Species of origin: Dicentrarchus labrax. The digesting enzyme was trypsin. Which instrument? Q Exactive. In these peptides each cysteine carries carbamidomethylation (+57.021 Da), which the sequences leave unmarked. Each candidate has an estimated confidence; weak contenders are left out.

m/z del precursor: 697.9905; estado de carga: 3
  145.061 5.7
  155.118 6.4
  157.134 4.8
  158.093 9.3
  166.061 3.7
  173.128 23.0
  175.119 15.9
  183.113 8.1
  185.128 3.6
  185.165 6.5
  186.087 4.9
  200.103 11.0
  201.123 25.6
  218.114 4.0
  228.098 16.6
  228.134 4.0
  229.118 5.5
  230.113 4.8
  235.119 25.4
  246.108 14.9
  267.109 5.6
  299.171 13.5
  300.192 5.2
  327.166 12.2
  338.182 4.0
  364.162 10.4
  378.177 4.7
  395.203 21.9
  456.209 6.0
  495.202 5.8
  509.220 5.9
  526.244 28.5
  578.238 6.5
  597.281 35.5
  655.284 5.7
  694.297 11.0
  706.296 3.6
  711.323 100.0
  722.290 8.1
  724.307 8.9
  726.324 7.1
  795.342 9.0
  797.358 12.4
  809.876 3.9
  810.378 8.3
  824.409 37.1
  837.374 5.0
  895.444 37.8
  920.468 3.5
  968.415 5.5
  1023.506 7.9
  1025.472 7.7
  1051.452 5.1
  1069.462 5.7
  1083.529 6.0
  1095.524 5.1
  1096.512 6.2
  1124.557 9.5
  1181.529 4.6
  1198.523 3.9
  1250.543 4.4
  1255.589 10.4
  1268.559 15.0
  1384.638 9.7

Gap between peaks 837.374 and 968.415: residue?
Spacing 131.041 -> methionine (M), residue mass 131.040.

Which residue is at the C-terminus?
Arginine (R).

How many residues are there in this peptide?
Its length is 19 residues.

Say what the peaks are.
175.12: y1 +R; 338.18: y2 +Y; 395.20: y3 +G; 526.24: y4 +M; 597.28: y5 +A; 711.32: y6 +N; 824.41: y7 +I; 895.44: y8 +A; 1023.51: y9 +Q; 1124.56: y10 +T; 1255.59: y11 +M; 1384.64: y12 +E; 809.88: y14 2+ +PH; 145.06: b2 +SG; 246.11: b3 +T; 837.37: b8; 968.42: b9 +M; 1069.46: b10 +T; 1268.56: b12 +QA; 158.09: y1-NH3; 378.18: y3-NH3; 509.22: y4-NH3; 694.30: y6-NH3; 228.10: b3-H2O; 327.17: b4-H2O; 456.21: b5-H2O; 1051.45: b10-H2O; 1250.54: b12-H2O; 218.11: a3; 157.13: internal AI-CO; 173.13: internal TV-CO; 183.11: internal TV-H2O; 185.13: internal AI; 186.09: internal NA; 200.10: internal QA; 201.12: internal TV; 228.13: internal IN; 229.12: internal VE; 230.11: internal TQ; 235.12: internal PH; 267.11: internal HE; 299.17: internal AIN; 364.16: internal EPH; 495.20: internal PHEM; 724.31: internal PHEMTQ

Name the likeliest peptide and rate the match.
1) SGTVEPHEMTQAINAMGYR - near certain

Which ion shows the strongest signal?
Peak at m/z 711.323, assigned y6: the last 6 residues (NAMGYR), charge 1+.